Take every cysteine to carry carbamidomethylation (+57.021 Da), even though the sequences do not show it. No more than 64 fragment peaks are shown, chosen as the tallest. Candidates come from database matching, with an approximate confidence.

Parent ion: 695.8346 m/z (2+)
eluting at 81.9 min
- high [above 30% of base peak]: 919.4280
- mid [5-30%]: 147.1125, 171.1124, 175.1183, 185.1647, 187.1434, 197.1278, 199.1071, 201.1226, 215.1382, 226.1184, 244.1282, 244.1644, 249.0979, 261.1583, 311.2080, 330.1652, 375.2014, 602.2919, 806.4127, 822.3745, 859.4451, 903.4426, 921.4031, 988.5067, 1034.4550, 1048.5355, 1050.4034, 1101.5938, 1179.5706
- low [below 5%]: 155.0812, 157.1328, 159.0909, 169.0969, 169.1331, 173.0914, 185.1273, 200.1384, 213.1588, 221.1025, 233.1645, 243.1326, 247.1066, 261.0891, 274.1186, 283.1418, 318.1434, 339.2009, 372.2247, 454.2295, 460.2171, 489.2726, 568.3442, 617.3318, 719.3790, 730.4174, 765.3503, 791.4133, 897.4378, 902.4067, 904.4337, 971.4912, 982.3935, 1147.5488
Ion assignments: {"y1+": 175.1183, "y4+": 602.2919, "y5+": 765.3503, "y6+": 822.3745, "y7+": 919.4280, "y7++": 460.2171, "y8+": 1034.4550, "b3+": 244.1282, "y7-NH3+": 902.4067, "b3-H2O+": 226.1184, "b4-H2O+": 339.2009, "b5-H2O+": 454.2295, "int PG": 155.0812, "int AT": 173.0914, "int TL-CO": 187.1434, "int TL-H2O": 197.1278, "int TL": 215.1382, "int PGY": 318.1434, "int TLD": 330.1652}
Rank 1: AATLDPGYYTYR (99%)
Mods: none
Monoisotopic mass: 1389.6565 Da
Error: -1.3 ppm
Matched intensity: 52%
Bond coverage: 7 of 11
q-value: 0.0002
Precursor neutral mass: 1389.655 Da
Residues the ladder does not order: A1-T3, Y9-Y11

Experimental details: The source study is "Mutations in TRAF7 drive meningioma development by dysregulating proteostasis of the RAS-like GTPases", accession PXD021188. The sample was sourced from Homo sapiens. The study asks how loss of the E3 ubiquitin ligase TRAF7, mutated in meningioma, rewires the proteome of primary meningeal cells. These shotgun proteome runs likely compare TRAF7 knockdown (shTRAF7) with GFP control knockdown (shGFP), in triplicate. Conditions of this sample: material: primary meningeal cells; extract: tryptic digest, total proteome. The peptides result from digestion with trypsin. Data were collected on Q Exactive HF.